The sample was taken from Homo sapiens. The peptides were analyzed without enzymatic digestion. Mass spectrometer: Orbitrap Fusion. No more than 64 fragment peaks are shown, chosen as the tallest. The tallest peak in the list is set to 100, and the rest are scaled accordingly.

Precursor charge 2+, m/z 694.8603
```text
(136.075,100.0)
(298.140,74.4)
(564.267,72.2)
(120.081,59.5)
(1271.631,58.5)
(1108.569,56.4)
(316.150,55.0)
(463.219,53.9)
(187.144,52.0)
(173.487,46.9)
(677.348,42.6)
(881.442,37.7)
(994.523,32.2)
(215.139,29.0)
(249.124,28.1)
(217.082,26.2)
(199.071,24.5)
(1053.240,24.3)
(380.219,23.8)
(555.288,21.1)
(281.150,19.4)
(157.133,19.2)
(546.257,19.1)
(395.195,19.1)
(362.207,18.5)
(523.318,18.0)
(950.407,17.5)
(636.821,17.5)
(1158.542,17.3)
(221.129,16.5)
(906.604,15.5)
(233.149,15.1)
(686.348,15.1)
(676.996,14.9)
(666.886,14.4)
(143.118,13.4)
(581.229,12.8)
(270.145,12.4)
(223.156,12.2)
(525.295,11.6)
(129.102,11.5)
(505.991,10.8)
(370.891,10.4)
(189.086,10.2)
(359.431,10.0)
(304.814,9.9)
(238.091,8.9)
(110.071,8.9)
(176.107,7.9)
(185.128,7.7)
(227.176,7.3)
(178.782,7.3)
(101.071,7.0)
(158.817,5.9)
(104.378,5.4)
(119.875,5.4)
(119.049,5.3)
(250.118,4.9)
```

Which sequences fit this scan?
1) TLFKEDFINYV, very high

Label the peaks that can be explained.
120.08 (F immonium), 136.08 (Y immonium), 187.14 (a2), 215.14 (b2), 281.15 (y2), 362.21 (b3), 395.20 (y3), 686.35 (p-NH3^2), 881.44 (b7), 994.52 (b8), 1108.57 (b9), 1271.63 (b10)

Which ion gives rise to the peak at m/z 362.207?
m/z 362.207 corresponds to b3, i.e. the first 3 residues (TLF), charge 1+.

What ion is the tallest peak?
You are looking at Y immonium at m/z 136.075, which corresponds to the immonium ion of tyrosine.